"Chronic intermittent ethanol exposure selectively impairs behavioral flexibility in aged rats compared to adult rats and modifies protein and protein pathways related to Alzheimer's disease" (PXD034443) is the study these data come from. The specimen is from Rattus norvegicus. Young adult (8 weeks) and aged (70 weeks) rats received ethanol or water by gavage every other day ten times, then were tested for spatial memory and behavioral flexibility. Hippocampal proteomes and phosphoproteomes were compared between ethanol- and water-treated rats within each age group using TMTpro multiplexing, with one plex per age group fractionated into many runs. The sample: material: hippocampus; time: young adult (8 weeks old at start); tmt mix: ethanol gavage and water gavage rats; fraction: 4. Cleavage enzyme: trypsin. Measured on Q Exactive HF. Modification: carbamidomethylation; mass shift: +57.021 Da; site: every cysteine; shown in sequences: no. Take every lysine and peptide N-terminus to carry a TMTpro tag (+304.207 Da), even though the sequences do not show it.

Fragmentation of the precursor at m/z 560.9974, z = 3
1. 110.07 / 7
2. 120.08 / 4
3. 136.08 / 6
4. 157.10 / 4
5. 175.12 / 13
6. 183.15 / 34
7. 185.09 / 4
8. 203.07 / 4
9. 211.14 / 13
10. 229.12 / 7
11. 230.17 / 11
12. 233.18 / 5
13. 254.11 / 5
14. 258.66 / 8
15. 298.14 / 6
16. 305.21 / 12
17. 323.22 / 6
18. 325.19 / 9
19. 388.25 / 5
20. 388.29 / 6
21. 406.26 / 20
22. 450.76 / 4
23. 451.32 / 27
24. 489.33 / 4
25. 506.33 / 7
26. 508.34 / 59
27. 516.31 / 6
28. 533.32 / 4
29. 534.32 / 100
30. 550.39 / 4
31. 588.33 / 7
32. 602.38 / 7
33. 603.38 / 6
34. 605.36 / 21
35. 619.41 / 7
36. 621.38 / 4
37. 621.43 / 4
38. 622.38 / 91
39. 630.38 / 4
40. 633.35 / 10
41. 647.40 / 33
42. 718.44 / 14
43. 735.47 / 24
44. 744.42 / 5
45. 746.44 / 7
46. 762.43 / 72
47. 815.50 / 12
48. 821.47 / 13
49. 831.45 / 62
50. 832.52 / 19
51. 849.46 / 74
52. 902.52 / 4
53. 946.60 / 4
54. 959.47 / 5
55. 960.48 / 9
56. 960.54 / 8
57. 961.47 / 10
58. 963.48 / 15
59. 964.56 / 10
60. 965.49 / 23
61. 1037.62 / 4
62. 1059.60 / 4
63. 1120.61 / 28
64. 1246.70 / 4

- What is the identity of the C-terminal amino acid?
  Lysine (K).

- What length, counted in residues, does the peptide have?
  A total of 10 residues.

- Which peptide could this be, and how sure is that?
  TQIDSPLNGK (very high, 99%)

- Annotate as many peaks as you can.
  * 157.10 = int(SP-CO)
* 183.15 = int(PL-CO)
* 185.09 = int(SP)
* 203.07 = int(DS)
* 211.14 = int(PL)
* 229.12 = int(ID)
* 305.21 = cleaved tag
* 325.19 = int(PLN)
* 406.26 = b(1)
* 451.32 = y(1)
* 506.33 = a(2)
* 508.34 = y(2)
* 516.31 = b(2)-H2O
* 534.32 = b(2)
* 605.36 = y(3)-NH3
* 619.41 = a(3)
* 622.38 = y(3)
* 630.38 = b(3)-NH3
* 647.40 = b(3)
* 718.44 = y(4)-NH3
* 735.47 = y(4)
* 744.42 = b(4)-H2O
* 762.43 = b(4)
* 815.50 = y(5)-NH3
* 821.47 = a(5)
* 831.45 = b(5)-H2O
* 832.52 = y(5)
* 849.46 = b(5)
* 902.52 = y(6)-NH3
* 1059.60 = b(7)